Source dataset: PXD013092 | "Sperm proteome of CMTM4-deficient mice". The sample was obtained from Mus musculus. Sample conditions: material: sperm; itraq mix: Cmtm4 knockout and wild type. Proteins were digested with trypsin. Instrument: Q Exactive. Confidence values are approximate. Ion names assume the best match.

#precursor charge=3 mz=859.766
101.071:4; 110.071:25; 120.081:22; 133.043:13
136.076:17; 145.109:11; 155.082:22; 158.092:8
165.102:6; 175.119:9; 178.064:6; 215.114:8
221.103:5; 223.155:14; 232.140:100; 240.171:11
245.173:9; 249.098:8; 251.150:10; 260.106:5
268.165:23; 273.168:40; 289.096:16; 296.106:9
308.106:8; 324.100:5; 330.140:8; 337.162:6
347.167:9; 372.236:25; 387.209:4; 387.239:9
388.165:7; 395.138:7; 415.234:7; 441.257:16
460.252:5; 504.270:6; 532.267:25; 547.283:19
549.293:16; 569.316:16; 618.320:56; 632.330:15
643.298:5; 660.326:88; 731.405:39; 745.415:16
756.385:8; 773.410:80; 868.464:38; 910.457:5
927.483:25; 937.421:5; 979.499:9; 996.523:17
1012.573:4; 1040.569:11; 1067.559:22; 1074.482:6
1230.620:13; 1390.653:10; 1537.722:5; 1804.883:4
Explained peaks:
175.12 → y1
232.14 → y2
347.17 → y3
460.25 → y4
547.28 → y5
618.32 → y6
731.41 → y7
868.46 → y8
996.52 → y9
1067.56 → y10
1230.62 → y11
1390.65 → y12
1537.72 → y13
1804.88 → y16
273.17 → b1
372.24 → b2
532.27 → b3
660.33 → b4
773.41 → b5
927.48 → b7
1040.57 → b8
158.09 → y1-NH3
215.11 → y2-NH3
330.14 → y3-NH3
979.50 → y9-NH3
643.30 → b4-NH3
756.39 → b5-NH3
910.46 → b7-NH3
245.17 → a1
504.27 → a3
632.33 → a4
745.42 → a5
1012.57 → a8
155.08 → internal PG
223.16 → internal HI-CO
251.15 → internal HI
260.11 → internal VC(+57.02)
268.17 → internal LPG
289.10 → internal C(+57.02)Q
296.11 → internal C(+57.02)Y-CO
308.11 → internal FC(+57.02)
324.10 → internal C(+57.02)Y
337.16 → internal AQH
388.17 → internal VC(+57.02)Q
395.14 → internal C(+57.02)YA
415.23 → internal PGLF
101.07 → Q immonium
110.07 → H immonium
120.08 → F immonium
133.04 → C(cam) immonium
136.08 → Y immonium
145.11 → cleaved tag
Possible identities:
* (+144.10)-QVC(+57.02)QLPGLFC(+57.02)YAQHIASIDGR: 0.99
Formula: C110[13C]3H177N32[15N]O32S2 | Calculated mass: 2576.2750 Da | Matched intensity: 90% | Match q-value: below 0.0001 | Order not fixed by the main ion series: P6-G7